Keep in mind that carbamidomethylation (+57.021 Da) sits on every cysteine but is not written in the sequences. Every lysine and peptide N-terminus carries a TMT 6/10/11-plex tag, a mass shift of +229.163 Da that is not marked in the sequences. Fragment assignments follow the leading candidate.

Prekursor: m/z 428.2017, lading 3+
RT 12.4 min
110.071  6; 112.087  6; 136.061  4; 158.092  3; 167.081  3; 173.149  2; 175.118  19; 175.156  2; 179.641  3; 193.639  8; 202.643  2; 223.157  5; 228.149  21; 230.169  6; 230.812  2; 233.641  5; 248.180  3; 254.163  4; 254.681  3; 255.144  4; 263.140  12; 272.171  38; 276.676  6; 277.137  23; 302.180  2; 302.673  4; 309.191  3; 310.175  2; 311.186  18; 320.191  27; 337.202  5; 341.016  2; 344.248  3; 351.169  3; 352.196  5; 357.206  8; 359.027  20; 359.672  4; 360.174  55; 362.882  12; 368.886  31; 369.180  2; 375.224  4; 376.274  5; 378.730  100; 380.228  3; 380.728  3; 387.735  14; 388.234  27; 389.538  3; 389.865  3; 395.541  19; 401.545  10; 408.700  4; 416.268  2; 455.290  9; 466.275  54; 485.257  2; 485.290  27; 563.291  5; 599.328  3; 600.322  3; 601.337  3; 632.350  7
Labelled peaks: 175.118 is y1, 272.171 is y2, 466.275 is y4, 233.641 is y4++, 193.639 is b1++, 277.137 is b2++, 158.092 is y1-NH3, 255.144 is y2-NH3, 352.196 is y3-NH3, 632.350 is y6-H3PO4, 455.290 is b2-H3PO4, 228.149 is b2-H3PO4++, 276.676 is b3-H3PO4++, 360.174 is b4-H3PO4++, 408.700 is b5-H3PO4++, 395.541 is precursor-H3PO4+++, 112.087 is immonium R-NH3, 230.169 is tag ion
First choice: RS[Phospho]PS[Phospho]PPPR (0.99)
PTMs: phosphorylation on S2 and phosphorylation on S4
Elemental formula: C46[13C]4H86N15[15N]O19P2
Calculated monoisotopic mass: 1281.5835 Da
Error: -0.2 ppm
Backbone bonds with an ion: 5 of 7
Source protein: Serine/arginine repetitive matrix protein 1 (srrm1, E7F1X7)
Organism: Danio rerio
Residues the ladder does not order: P3-S4

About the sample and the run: Sample species: Danio rerio. The sample: material: liver; extract: IMAC phosphopeptide enrichment; tmt mix: wild type and elovl6 knockout livers. Proteolytic enzyme: trypsin. Note that the data were acquired on Q Exactive Plus with HCD fragmentation.